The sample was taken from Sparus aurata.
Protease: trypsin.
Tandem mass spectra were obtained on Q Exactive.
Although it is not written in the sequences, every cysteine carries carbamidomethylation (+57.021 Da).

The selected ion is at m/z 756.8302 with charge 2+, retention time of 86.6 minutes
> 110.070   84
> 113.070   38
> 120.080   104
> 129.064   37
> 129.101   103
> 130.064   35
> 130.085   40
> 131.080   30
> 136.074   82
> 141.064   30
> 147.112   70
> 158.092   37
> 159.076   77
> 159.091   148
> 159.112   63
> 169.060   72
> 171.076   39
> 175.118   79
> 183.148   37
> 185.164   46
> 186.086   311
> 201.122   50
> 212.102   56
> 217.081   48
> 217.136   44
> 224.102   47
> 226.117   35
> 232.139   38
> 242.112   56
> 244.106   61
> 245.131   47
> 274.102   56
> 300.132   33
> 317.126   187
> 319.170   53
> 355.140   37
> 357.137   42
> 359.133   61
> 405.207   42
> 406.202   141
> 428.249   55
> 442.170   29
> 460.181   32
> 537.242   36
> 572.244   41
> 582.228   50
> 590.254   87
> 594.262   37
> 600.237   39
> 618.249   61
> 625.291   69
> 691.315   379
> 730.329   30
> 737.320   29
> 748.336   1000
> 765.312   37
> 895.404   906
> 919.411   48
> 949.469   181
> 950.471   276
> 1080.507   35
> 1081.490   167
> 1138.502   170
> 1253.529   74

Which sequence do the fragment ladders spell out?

The 2+ precursor ion, m/z 756.8302, has neutral mass 1511.646 Da.

Series: y; read from: C-terminus; start: water plus a proton (19.018):
y1 175.118: +156.100 = R
y2 232.139: +57.021 = G
y3 319.170: +87.031 = S
y4 406.202: +87.032 = S
y5 537.242: +131.040 = M
y6 594.262: +57.020 = G
y7 691.315: +97.053 = P
y8 748.336: +57.021 = G
y9 895.404: +147.068 = F
y10 1081.490: +186.086 = W
y11 1138.502: +57.012 = G
y12 1253.529: +115.027 = D
Beyond the last y ion, up to the whole peptide (MH+): 259.12 = a gap that could be K + M

Reading from the N-terminal end, the b series starts at a proton (1.007):
b2 159.076: +158.069 = a gap that could be A + S, or G + T
b ion 618.249: +459.173 = residues not identified by this step
b ion 765.312: +147.063 = F

b 159.076 plus y 1253.529 differs from the neutral mass plus two protons by 101.06 = T

Putting the steps together: <gap 158.069>TDGWFGPGMSSGR. This is not a full sequence.

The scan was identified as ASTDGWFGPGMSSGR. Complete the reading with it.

158.069 Da is AS, whose residues add up to 158.069.
The peptide's calculated mass is 1511.646 Da.

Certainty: very high
Annotated peaks: {"748.336": "y8", "895.404": "y9", "691.315": "y7", "1138.502": "y11", "1081.490": "y10", "159.091": "W immonium", "406.202": "y4", "120.080": "F immonium", "590.254": "a6", "175.118": "y1", "159.076": "b2", "1253.529": "y12", "359.133": "int(DGW)", "244.106": "int(GW)", "618.249": "b6", "212.102": "int(GPG)", "242.112": "b3-H2O", "274.102": "int(TDG)", "319.170": "y3", "217.081": "int(TD)", "357.137": "b4-H2O", "600.237": "b6-H2O", "232.139": "y2", "594.262": "y6", "765.312": "b7", "158.092": "y1-NH3", "537.242": "y5", "460.181": "int(TDGW)", "141.064": "b2-H2O", "730.329": "y8-H2O", "131.080": "a2", "737.320": "a7"}
Likely also present: GQMLMPNIGYGSNK [z=2] - y1 147.112, b2 186.086, b3 317.126, y4 405.207, y6 625.291, y9 949.469, y10 1080.507